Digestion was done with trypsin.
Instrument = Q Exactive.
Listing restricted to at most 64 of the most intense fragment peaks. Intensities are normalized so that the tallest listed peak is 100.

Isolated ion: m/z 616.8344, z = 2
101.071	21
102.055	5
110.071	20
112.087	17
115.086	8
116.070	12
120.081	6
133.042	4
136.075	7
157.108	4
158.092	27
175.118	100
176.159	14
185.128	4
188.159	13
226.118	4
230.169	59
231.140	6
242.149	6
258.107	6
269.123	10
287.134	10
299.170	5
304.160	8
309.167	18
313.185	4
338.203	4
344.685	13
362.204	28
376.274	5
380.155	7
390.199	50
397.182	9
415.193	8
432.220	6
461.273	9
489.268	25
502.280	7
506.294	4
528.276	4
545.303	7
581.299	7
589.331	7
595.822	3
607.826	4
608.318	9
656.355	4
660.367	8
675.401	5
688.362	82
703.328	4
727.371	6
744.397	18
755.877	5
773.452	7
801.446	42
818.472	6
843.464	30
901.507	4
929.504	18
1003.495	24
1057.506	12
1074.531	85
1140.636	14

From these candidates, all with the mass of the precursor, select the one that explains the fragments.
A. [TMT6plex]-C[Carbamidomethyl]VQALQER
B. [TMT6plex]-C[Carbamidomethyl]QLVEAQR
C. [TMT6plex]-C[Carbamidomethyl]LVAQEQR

It's A: [TMT6plex]-C[Carbamidomethyl]VQALQER. Matched b and y ion counts: 11 for A, 3 for B and 5 for C.

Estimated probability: 0.99
Peak labels: 175.118 [y1 +R], 304.160 [y2 +E], 432.220 [y3 +Q], 545.303 [y4 +L], 744.397 [y6 +QA], 843.464 [y7 +V], 390.199 [b1 +[TMT6plex]-C[Carbamidomethyl]], 489.268 [b2 +V], 688.362 [b4 +QA], 801.446 [b5 +L], 929.504 [b6 +Q], 157.108 [y1-H2O], 158.092 [y1-NH3], 287.134 [y2-NH3], 415.193 [y3-NH3], 528.276 [y4-NH3], 727.371 [y6-NH3], 362.204 [a1], 461.273 [a2], 589.331 [a3], 660.367 [a4], 773.452 [a5], 901.507 [a6], 607.826 [prec-H2O++], 608.318 [prec-NH3++], 185.128 [internal-AL], 242.149 [internal-LQ], 258.107 [internal-QE], 299.170 [internal-VQA], 313.185 [internal-QAL], 101.071 [imm(Q)], 102.055 [imm(E)], 112.087 [imm(R-NH3)], 133.042 [imm(C(cam))], 230.169 [whole tag]